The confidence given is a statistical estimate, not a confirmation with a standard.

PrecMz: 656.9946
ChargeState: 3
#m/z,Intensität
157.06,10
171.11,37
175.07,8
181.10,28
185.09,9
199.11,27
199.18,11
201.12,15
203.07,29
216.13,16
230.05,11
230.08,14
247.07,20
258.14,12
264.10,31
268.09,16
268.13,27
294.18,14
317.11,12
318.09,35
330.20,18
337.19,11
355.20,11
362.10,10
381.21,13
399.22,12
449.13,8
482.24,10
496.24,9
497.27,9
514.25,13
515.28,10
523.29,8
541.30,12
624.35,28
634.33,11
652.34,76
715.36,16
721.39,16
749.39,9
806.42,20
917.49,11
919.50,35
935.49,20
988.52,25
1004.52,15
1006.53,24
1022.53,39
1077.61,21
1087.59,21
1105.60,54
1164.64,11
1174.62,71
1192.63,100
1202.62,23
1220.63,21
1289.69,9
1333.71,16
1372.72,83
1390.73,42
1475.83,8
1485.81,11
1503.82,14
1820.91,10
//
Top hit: GISKEHPGLSVSPTLSDNM (confidence 0.99)
Modifications: none
Elemental formula: C83H137N23O30S
Theoretical neutral mass: 1967.9622 Da
Precursor mass error: -0.1 ppm
From protein: Complex I-B14.7 (nduf-11, Q17512)
Position in protein: 121-139
Taxon: Caenorhabditis elegans
Termini: one end was not made by the enzyme
Annotated peaks: 264.10: y_2+ | 171.11: b_2+ | 258.14: b_3+ | 515.28: b_5+ | 652.34: b_6+ | 749.39: b_7+ | 806.42: b_8+ | 919.50: b_9+ | 1006.53: b_10+ | 1105.60: b_11+ | 1192.63: b_12+ | 1289.69: b_13+ | 1390.73: b_14+ | 1503.82: b_15+ | 247.07: y_2-NH3+ | 362.10: y_3-NH3+ | 449.13: y_4-NH3+ | 497.27: b_5-H2O+ | 634.33: b_6-H2O+ | 988.52: b_10-H2O+ | 1087.59: b_11-H2O+ | 1174.62: b_12-H2O+ | 1372.72: b_14-H2O+ | 1485.81: b_15-H2O+ | 624.35: a_6+ | 1077.61: a_11+ | 1164.64: a_12+ | 1475.83: a_15+ | 175.07: internal SD-CO | 181.10: internal PT-H2O | 185.09: internal SP | 199.11: internal PT | 201.12: internal IS | 203.07: internal SD | 216.13: internal SK | 230.08: internal DN | 317.11: internal SDN | 355.20: internal PGLS | 399.22: internal SPTL | 482.24: internal SKEH | 514.25: internal PTLSD | 541.30: internal PGLSVS

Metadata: The sample is from Caenorhabditis elegans. Sample conditions: strain: syp-4::ha(ie29); gfp::cosa-1(meIs8); genotype: HA-tagged SYP-4, GFP-tagged COSA-1; material: meiotic nuclei from germline; time: young adult (48 hours after L1); medium: peptone-enriched nematode growth medium with E. coli OP50; treatment: bait: anti-HA antibody (SYP-4::HA); extract: anti-HA immunoprecipitation, in-gel digestion. Proteolysis: chymotrypsin.